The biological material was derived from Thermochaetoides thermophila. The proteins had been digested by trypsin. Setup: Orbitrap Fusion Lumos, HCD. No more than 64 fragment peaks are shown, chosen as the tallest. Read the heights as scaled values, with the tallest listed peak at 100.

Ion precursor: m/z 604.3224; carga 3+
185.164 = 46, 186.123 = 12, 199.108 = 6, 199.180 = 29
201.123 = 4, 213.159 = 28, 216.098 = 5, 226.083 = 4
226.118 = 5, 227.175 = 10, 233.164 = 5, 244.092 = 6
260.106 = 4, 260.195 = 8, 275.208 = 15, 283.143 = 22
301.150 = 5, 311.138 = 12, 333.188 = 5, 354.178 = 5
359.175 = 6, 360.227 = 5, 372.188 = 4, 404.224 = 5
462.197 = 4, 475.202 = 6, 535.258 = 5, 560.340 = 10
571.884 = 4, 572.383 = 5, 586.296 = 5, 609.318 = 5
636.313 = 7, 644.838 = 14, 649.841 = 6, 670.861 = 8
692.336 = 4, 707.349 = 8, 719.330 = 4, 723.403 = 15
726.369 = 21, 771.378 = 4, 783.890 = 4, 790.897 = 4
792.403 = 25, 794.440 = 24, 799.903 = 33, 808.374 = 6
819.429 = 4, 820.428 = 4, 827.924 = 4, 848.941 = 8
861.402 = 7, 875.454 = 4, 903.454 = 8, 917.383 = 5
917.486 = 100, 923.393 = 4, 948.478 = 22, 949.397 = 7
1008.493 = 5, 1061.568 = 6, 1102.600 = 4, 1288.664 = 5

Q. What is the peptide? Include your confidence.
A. VIFYADGKPLATMAASR - very strong, 99%

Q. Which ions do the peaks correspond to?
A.
333.188 y3
404.224 y4
636.313 y6
707.349 y7
354.178 y7++
820.428 y8
917.486 y9
1102.600 y11
609.318 y12++
1288.664 y13
644.838 y13++
726.369 y14++
799.903 y15++
213.159 b2
360.227 b3
790.897 y15-H2O++
185.164 a2
186.123 internal-GK
244.092 internal-ADG
283.143 internal-FY-CO
301.150 internal-DGK
311.138 internal-FY
372.188 internal-ADGK